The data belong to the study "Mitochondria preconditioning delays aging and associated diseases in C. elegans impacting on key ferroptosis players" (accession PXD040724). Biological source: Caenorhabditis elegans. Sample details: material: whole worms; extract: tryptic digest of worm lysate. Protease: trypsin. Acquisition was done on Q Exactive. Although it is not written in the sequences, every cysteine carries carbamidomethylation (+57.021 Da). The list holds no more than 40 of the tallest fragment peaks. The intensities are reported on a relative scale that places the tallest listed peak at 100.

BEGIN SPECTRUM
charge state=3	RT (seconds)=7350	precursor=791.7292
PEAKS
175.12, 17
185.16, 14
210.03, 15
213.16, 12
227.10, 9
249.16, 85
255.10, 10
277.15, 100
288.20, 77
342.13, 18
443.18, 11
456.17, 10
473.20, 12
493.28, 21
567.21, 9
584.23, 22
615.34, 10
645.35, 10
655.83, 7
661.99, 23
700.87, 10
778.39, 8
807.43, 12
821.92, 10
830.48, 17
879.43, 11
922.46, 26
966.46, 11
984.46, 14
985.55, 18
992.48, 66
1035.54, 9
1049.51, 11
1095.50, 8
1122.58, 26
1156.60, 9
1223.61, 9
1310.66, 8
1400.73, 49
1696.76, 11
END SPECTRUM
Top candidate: IYIPEDNQPFYYGKLEDIR - very high
Modified residues: none | Formula: C111H161N25O33 | Calculated mass: 2372.1689 Da | Matched intensity: 65% | Backbone bonds with an ion: 10 of 18 | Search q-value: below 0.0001 | Protein match: Fatty acid synthase (fasn-1, P91871) | Location: 1004-1022 | Species: Caenorhabditis elegans | Observed mass: 2372.166 Da | Stretches of unproven order: I1-Y2, P4-E5, N7-Q8, P9-F10, G13-K14, L15-D17
Assigned peaks:
m/z 175.12: y1
m/z 227.10: PE internal
m/z 249.16: a2
m/z 277.15: b2
m/z 288.20: y2
m/z 342.13: PED internal
m/z 456.17: PEDN internal
m/z 584.23: PEDNQ internal
m/z 645.35: y5
m/z 661.99: y16 3+
m/z 700.87: y11 2+
m/z 821.92: y13 2+
m/z 830.48: y7
m/z 879.43: y14 2+
m/z 992.48: y16 2+
m/z 1156.60: y9
m/z 1400.73: y11